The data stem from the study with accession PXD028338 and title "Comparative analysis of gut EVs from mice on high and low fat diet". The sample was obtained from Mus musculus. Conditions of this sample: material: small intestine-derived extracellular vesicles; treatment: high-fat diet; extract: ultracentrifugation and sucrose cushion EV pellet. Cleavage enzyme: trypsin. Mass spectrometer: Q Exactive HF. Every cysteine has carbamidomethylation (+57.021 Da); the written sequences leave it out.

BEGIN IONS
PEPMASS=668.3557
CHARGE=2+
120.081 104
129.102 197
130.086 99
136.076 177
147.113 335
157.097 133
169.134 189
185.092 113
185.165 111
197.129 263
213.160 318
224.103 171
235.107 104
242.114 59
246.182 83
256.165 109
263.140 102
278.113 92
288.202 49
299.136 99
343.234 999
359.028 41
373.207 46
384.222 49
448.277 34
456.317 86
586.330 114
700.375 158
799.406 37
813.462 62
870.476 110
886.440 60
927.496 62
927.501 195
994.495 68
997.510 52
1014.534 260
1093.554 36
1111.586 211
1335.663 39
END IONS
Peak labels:
mz,ion
129.102,y1-H2O
130.086,y1-NH3
147.113,y1
197.129,a2
224.103,internal-PSG-H2O
242.114,internal-PSG
299.136,internal-PSGG
373.207,y3
586.330,y5
700.375,y6
813.462,y7
870.476,y8
927.501,y9
997.510,y10-NH3
1014.534,y10
1111.586,y11
Putative peptide: (-17.03)-QLPSGGLNGRPEK
Confidence in the match: 0.99
PTMs: cyclisation to pyroglutamate on the N-terminus | Theoretical neutral mass: 1334.6943 Da | Mass error: +1.9 ppm | Matched intensity: 43% | Bonds covered: 9 of 12 | Precursor neutral mass: 1334.697 Da | Order not shown by the fragments: Q1-L2, G9-R10, P11-E12